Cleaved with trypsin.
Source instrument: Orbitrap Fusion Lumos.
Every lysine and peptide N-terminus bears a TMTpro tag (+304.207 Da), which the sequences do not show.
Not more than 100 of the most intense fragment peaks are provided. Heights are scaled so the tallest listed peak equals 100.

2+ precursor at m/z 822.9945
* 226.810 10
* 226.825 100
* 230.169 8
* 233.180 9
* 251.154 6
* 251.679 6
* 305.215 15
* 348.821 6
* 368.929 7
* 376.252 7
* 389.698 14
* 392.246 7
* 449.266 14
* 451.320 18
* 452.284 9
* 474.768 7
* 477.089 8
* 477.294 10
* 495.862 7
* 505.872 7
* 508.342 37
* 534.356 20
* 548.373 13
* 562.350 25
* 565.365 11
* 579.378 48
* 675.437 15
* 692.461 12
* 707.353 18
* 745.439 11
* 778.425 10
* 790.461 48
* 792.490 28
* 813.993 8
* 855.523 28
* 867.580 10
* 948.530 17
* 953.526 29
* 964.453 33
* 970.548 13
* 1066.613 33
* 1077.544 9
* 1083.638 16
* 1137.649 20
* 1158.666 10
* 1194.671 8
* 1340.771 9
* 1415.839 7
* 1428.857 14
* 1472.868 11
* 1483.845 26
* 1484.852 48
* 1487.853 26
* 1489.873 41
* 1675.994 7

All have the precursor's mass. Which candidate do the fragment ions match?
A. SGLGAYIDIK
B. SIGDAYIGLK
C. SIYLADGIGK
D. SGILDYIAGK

D
Ion types: b and y; matched: 6 for A, 5 for B, 5 for C and 16 for D.

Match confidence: 99%
Ions assigned: 305.215 is intact tag, 392.246 is b1, 449.266 is b2, 451.320 is y1, 508.342 is y2, 534.356 is a3, 562.350 is b3, 579.378 is y3, 675.437 is b4, 692.461 is y4, 790.461 is b5, 813.993 is prec-H2O(2+), 855.523 is y5, 953.526 is b6, 970.548 is y6, 1066.613 is b7, 1083.638 is y7, 1137.649 is b8, 1194.671 is b9